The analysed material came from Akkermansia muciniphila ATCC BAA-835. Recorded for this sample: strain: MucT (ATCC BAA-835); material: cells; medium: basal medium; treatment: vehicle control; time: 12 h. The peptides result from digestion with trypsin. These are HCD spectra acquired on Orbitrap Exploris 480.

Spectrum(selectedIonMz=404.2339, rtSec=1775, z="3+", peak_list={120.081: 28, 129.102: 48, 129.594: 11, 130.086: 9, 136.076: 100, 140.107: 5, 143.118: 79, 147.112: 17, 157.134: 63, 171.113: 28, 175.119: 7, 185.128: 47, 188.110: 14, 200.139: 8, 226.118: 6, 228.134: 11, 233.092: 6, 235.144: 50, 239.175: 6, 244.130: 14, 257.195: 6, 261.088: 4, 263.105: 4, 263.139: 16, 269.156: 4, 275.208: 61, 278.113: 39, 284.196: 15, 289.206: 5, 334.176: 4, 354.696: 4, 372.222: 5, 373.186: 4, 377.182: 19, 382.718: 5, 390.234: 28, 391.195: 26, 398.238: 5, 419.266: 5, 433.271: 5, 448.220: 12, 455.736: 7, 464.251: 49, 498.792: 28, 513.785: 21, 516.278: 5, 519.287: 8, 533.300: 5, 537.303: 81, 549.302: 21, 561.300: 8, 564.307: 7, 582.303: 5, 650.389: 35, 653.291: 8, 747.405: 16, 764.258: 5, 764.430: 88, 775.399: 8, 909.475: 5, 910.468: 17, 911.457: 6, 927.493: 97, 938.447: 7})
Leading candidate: LAVYNIFDKK
Confidence in the match: 99%
Mods: none; Formula: C58H91N13O15; Calculated monoisotopic mass: 1209.6758 Da; Error: +3.4 ppm; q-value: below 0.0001; Taxon: Akkermansia muciniphila; Measured neutral mass: 1209.680 Da; Residues the ladder does not order: none
Annotation:
* 136.076 = imm. Y
* 927.493 = y7
* 764.430 = y6
* 537.303 = y4
* 143.118 = internal AV-CO
* 157.134 = a2
* 275.208 = y2
* 235.144 = internal VY-CO
* 464.251 = y7++
* 129.102 = y1-H2O
* 185.128 = b2
* 278.113 = internal YN
* 650.389 = y5
* 390.234 = y3
* 171.113 = internal AV
* 120.081 = imm. F
* 391.195 = internal YNI
* 549.302 = y9++
* 513.785 = y8++
* 377.182 = internal VYN
* 910.468 = y7-NH3
* 147.112 = y1
* 263.139 = internal VY
* 747.405 = y6-NH3
* 284.196 = b3
* 244.130 = internal DK
* 448.220 = internal AVYN
* 228.134 = internal NI
* 129.594 = y2-NH3++
* 130.086 = y1-NH3
* 561.300 = b5
* 519.287 = y4-H2O
* 200.139 = internal NI-CO
* 455.736 = y7-NH3++
* 257.195 = y2-H2O
* 382.718 = y6++
* 372.222 = y3-H2O
* 909.475 = y7-H2O
* 334.176 = internal AVY
* 269.156 = y4++